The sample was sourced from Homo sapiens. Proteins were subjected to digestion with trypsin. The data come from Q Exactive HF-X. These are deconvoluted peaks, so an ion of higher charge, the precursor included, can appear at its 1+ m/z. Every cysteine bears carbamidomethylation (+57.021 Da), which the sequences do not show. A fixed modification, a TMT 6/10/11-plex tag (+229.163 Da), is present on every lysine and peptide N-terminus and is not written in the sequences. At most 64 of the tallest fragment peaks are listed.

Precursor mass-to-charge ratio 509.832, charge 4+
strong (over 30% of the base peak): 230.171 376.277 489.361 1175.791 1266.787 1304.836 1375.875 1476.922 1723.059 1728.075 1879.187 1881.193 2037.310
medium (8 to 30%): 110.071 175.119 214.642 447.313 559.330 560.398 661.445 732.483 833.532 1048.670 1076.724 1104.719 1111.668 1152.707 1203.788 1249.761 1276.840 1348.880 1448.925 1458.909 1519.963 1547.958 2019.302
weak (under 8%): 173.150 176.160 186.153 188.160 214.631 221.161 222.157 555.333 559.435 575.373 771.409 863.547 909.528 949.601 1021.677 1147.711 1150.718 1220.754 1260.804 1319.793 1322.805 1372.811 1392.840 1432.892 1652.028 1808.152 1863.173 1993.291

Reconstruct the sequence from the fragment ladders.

A neutral mass of 2035.299 Da follows from the precursor at m/z 509.832 with charge 4+.

y ladder as read from the C-terminus, with water plus a proton (19.018) as the base:
y1 376.277: +357.259 = K(+229.16)
y2 489.361: +113.084 = L/I
y3 560.398: +71.037 = A
y4 661.445: +101.047 = T
y5 732.483: +71.038 = A
y6 833.532: +101.049 = T
From the final y ion to the full peptide (MH+): 1202.77 = a gap that this step does not resolve

b series read N-terminus first; origin at a proton (1.007):
b(n) 1104.719: +1103.712 = a gap that this step does not resolve
b(n) 1203.788: +99.069 = V
b(n) 1304.836: +101.048 = T
b(n) 1375.875: +71.039 = A
b(n) 1476.922: +101.047 = T
b(n) 1547.958: +71.036 = A
Step from the final b ion to the whole peptide (MH+ - H2O): 470.34 = possibly K(+229.16) + L/I (order not shown)

Putting the steps together: [1103.712]VTATALK. This is not a full sequence. Each L may be isoleucine.

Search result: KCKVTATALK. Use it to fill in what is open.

1103.712 = [TMT6plex]-K[TMT6plex]C[Carbamidomethyl]K[TMT6plex] (calculated 1103.709)
Whole peptide: calculated 2035.300 Da, measured 2035.299.

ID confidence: firm
Fragment ions: 376.277 is y1, 489.361 is y2, 560.398 is y3, 661.445 is y4, 732.483 is y5, 833.532 is y6, 1104.719 is b3, 1203.788 is b4, 1304.836 is b5, 1375.875 is b6, 1476.922 is b7, 1547.958 is b8, 1458.909 is b7-H2O, 559.435 is a1, 1076.724 is a3, 1175.791 is a4, 1276.840 is a5, 1448.925 is a7, 1519.963 is a8, 230.171 is tag ion